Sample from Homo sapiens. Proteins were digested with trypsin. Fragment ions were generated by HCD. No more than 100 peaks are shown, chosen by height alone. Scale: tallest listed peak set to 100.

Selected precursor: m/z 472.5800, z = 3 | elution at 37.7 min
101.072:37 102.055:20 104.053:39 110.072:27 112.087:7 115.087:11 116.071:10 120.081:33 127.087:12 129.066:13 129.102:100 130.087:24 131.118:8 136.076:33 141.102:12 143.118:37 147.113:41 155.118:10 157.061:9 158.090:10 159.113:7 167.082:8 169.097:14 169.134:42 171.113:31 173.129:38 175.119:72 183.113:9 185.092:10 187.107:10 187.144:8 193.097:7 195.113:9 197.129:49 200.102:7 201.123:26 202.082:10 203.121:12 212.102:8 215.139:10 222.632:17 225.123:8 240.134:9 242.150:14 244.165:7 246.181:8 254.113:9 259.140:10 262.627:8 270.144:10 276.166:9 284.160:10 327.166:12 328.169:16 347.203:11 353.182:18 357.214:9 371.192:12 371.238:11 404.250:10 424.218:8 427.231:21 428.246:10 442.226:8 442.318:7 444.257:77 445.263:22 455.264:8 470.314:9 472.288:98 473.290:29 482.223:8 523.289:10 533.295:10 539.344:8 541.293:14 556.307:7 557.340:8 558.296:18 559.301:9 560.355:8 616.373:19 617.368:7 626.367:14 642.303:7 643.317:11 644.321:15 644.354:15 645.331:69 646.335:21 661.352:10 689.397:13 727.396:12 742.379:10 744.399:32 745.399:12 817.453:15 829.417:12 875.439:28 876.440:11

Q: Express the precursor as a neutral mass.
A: Computed: 1414.718 Da. Method: (m/z − 1.00728) × 3.

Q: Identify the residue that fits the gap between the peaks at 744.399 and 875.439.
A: The match is methionine (M): gap 131.040, residue mass 131.040.

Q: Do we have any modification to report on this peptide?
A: Nope.

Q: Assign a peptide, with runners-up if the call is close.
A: VASSPVMVSNPATR [very strong, 99%]

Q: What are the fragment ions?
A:
- y4, 444.257
- y1, 175.119
- y6, 645.331
- immonium M, 104.053
- a2, 143.118
- y7, 744.399
- b2, 171.113
- y8, 875.439
- y4 isotope, 445.263
- y6 isotope, 646.335
- y4-NH3, 427.231
- y5, 558.296
- y4++, 222.632
- int(PVM), 328.169
- b6, 541.293
- int(SSPV), 371.192
- b4-H2O, 327.166
- y7 isotope, 745.399
- y3, 347.203
- y8 isotope, 876.440
- b6-H2O, 523.289
- int(SPV), 284.160
- int(PAT), 270.144
- y1-NH3, 158.090
- y2-NH3, 259.140
- b3-H2O, 240.134
- y2, 276.166
- y5 isotope, 559.301
- b5, 442.226
- b5-H2O, 424.218
- immonium R-NH3, 112.087

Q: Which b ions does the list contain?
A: b2, b5 and b6.

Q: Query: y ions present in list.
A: y1, y2, y3, y4, y5, y6, y7 and y8.

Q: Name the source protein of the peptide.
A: Host cell factor 1 (HCFC1, P51610), residues 595 to 608.

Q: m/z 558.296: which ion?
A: The peak at m/z 558.296 belongs to y5, i.e. the last 5 residues (NPATR), charge 1+.